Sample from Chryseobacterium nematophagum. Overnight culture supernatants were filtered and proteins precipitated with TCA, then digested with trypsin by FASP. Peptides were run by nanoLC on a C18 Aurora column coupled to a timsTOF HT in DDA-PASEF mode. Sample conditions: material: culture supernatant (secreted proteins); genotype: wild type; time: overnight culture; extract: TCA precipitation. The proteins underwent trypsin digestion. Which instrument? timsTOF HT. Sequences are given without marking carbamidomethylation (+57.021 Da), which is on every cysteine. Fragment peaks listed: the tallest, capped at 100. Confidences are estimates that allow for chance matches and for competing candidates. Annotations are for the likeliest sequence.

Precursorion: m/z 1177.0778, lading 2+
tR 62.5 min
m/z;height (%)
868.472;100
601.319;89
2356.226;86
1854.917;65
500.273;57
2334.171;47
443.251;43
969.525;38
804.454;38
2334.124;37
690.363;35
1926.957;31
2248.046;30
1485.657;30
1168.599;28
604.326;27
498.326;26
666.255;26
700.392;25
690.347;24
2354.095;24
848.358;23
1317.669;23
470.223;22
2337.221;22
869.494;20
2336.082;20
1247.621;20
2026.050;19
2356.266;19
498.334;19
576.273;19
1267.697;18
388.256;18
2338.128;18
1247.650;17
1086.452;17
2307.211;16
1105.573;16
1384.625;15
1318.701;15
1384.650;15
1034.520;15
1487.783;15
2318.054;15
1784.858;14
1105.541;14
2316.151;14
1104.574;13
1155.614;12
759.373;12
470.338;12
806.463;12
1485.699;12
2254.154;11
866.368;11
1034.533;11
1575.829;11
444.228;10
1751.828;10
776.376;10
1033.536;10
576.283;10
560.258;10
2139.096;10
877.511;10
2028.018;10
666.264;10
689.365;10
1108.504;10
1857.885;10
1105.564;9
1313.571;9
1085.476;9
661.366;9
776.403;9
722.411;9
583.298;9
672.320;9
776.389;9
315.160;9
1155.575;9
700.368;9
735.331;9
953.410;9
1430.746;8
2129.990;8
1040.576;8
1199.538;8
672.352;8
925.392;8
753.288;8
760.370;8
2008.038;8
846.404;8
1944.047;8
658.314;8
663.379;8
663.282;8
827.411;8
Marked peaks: y(4) 443.251, y(5) 500.273, y(6)-H2O 583.298, y(6) 601.319, b(6) 666.255, y(7) 700.392, b(7) 753.288, b(8)-H2O 848.358, b(8) 866.368, y(9) 868.472, y(10) 969.525, y(11) 1040.576, b(10) 1086.452, b(11) 1199.538, y(13) 1267.697, b(12) 1313.571, b(13) 1384.625, y(14) 1430.746, b(14) 1485.657, y(15) 1487.783
Top candidate: MDFSNASLGYLNATPAVTGPVDL [99%]
Theoretical neutral mass: 2352.1308 Da
Precursor error: +4.4 ppm
Backbone bonds with an ion: 13 of 22
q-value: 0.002
Stretches of unproven order: M1-A6, P15-A16, P20-L23